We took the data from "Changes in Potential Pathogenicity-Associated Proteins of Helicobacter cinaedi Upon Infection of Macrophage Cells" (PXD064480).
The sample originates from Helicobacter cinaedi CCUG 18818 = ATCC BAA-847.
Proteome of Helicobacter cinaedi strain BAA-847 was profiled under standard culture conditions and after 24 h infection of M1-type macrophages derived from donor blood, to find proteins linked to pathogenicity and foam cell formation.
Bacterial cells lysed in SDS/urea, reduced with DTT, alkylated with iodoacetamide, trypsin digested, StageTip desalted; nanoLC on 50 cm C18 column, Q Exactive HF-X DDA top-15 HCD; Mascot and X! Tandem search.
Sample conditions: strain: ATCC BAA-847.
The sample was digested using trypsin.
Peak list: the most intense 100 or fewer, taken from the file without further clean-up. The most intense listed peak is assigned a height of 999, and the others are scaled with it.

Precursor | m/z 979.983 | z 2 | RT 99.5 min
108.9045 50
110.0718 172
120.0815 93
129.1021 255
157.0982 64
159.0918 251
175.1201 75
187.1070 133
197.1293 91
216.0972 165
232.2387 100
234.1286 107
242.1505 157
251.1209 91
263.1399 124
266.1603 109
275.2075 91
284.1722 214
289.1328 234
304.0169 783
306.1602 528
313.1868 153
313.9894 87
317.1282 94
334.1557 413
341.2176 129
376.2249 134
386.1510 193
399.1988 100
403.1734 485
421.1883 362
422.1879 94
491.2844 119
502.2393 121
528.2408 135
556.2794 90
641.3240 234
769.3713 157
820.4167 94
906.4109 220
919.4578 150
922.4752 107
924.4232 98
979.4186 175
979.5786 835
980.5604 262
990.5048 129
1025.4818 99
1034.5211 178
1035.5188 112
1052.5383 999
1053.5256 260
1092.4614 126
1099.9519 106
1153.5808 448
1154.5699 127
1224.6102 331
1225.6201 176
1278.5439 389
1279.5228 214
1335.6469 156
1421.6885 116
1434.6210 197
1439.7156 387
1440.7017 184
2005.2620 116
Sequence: WFSVSQATPSNILEDHK
Probability correct: 0.99
Molecular formula: C88H131N23O28; Calculated monoisotopic mass: 1957.9534 Da; Bonds covered: 10 of 16; Source protein: Small ribosomal subunit protein uS3 (rpsC, A0AAI8MLI8); Measured neutral mass: 1957.951 Da; Residues whose order the peaks leave open: W1-F2, S5-Q6, P9-I12, H16-K17
Annotation: imm H at 110.07, imm F at 120.08, y1-18 at 129.10, imm W at 159.09, int(SV) at 187.11, int(SQ) at 216.10, y2-18 at 266.16, y2 at 284.17, a2 at 306.16, b2 at 334.16, int(NIL) at 341.22, y3 at 399.20, b3-18 at 403.17, b3 at 421.19, b3 M+1 at 422.19, b4-18 at 502.24, y4 at 528.24, y5 at 641.32, y9-18 at 1034.52, y9-18 M+1 at 1035.52, y9 at 1052.54, y10 at 1153.58, y11 at 1224.61, y11 M+1 at 1225.62, y12-17 at 1335.65, y13 at 1439.72